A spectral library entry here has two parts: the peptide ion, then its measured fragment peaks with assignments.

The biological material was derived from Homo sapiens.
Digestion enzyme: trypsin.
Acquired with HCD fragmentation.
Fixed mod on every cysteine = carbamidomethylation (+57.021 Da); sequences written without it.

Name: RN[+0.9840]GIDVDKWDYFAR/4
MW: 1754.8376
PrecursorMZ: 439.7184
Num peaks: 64
102.055 31
110.071 6
116.983 7
119.049 7
120.081 100 imm F
129.102 73
130.050 17
130.065 9
136.076 96 imm Y
137.104 13
137.116 28
143.118 6
147.112 8
155.127 30
158.092 7 y1-17
159.092 16 imm W
173.092 8
175.119 40 y1
183.113 10
187.107 47 DV-28 internal
197.114 9 y3(2+)
201.088 6
201.123 91
207.627 26
209.089 7
215.103 10 DV internal
224.636 22
226.117 24
229.115 18
244.129 23 DK internal
246.156 48 y2
248.148 18
272.135 45 b2
283.143 12
298.211 8
301.159 7 a3
318.190 35
329.156 99 b3
346.184 8
363.175 14
381.183 6
393.224 57 y3
414.245 18 a4
442.241 33 b4
443.234 9
465.259 38
476.259 12
478.745 29
493.248 15 y7(2+)
542.256 6
550.761 31 y8(2+)
556.289 24 y4
557.268 46 b5
578.344 12
585.322 10
600.298 14 y9(2+)
600.787 31 b10(2+)
657.810 28 y10(2+)
671.315 26 y5
693.369 22
720.329 8
738.336 7
771.363 9 b7
857.394 48 y6
Estimated probability: 99%

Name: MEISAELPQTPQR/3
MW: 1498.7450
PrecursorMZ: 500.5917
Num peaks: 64
115.087 9
120.081 11
129.103 15
130.087 7
136.076 9
147.113 12
159.077 11 SA internal
173.129 11 IS-28 internal
175.120 23 y1
183.150 5
185.166 26
188.075 9
199.181 14
201.124 28 IS internal
213.160 10
215.140 6
226.119 29 PQ internal
227.176 6
229.119 7
233.096 18 a2
244.166 24
259.072 6
261.091 37 b2
278.154 10
288.120 18 SAE internal
327.167 9 PQT internal
354.694 18 y6-18(2+)
355.190 19 y6-17(2+)
363.700 47 y6(2+)
374.176 9 b3
383.200 15
385.257 9
400.232 39 y3
401.150 8
401.205 9 EISA internal
407.745 5
419.163 5
457.253 8
498.341 7
514.236 5 b5-18
530.181 6
548.203 9
588.312 7
604.349 6
611.329 11 y5-18
612.316 12 y5-17
627.388 8
629.339 36 y5
643.269 7
645.342 10
661.287 16 b6
662.370 14
682.364 5
691.355 7
694.883 6
708.380 25 y6-18
726.388 100 y6
770.374 13
771.356 17
772.353 21
773.380 15
788.431 11
790.415 12
885.436 6
Estimated probability: 99%

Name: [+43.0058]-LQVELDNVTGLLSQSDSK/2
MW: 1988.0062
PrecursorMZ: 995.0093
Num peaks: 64
147.112 6 y1
155.081 7
157.097 21 b1
159.091 11
175.118 11
200.138 12 QV-28 internal
201.123 13 VT internal
210.025 16
228.133 7 QV internal
229.117 6 VE internal
234.144 18 y2
242.149 35
257.160 6 a2
268.129 5 b2-17
284.123 14
285.155 100 b2
286.139 18
325.187 10
339.163 5 QVE-18 internal
341.218 5
349.169 5 y3
356.227 5 a3
357.176 16 QVE internal
367.195 5 b3-17
384.223 56 b3
424.254 6
436.204 28 y4
470.259 12 QVEL internal
513.266 53 b4
547.234 14 y5-17
564.262 18 y5
571.269 5
609.336 5
626.352 17 b5
637.366 5
651.291 75 y6
682.389 5
708.411 10
752.425 5
764.376 53 y7
781.382 6
795.395 5
855.424 5 b7
877.455 13 y8
911.472 12
934.482 54 y9
937.466 15 b8-17
954.485 47 b8
1035.529 91 y10
1072.557 13
1093.634 17
1134.588 20 y11
1163.589 13
1164.593 16
1198.161 5
1248.636 24 y12
1291.689 5
1346.647 6 y13-17
1363.669 44 y13
1459.751 7
1476.749 31 y14
1587.785 6 y15-18
1605.791 26 y15
1704.860 14 y16
Estimated probability: 99%

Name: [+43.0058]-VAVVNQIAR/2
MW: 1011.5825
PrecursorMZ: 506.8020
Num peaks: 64
101.071 3 imm Q
110.071 3
112.087 2 imm R-17
115.087 75 a1
116.071 2
129.102 27
132.077 2
136.076 2
143.082 72 b1
143.118 18 AV-28 internal
147.113 2
158.093 3 y1-17
169.097 2
171.113 20 AV internal
171.149 11 VV-28 internal
175.119 32 y1
186.124 4 a2
199.144 4 VV internal
214.119 90 b2
223.144 2
225.160 2
226.082 2
229.130 5 y2-17
242.150 2 QI internal
242.187 2
243.109 16 NQ internal
246.156 12 y2
270.181 6 AVV internal
285.192 6 a3
287.135 2
303.203 2
313.187 20 b3
325.151 2
342.177 14 VNQ internal
342.214 4 y3-17
356.193 6 NQI internal
359.240 9 y3
384.225 2 AVVN internal
387.230 2
393.214 2
403.230 4
410.240 2
416.286 2
427.230 2 NQIA internal
441.246 3 VVNQ internal
455.262 4 VNQI internal
470.273 3 y4-17
487.299 12 y4
498.293 3
512.283 3
516.314 11
567.289 2
584.316 9 y5-17
601.342 67 y5
612.311 4
627.347 3
645.358 23
683.385 5 y6-17
700.411 100 y6
711.379 4
773.453 12
799.480 36 y7
853.491 3 y8-17
870.518 53 y8
Estimated probability: 99%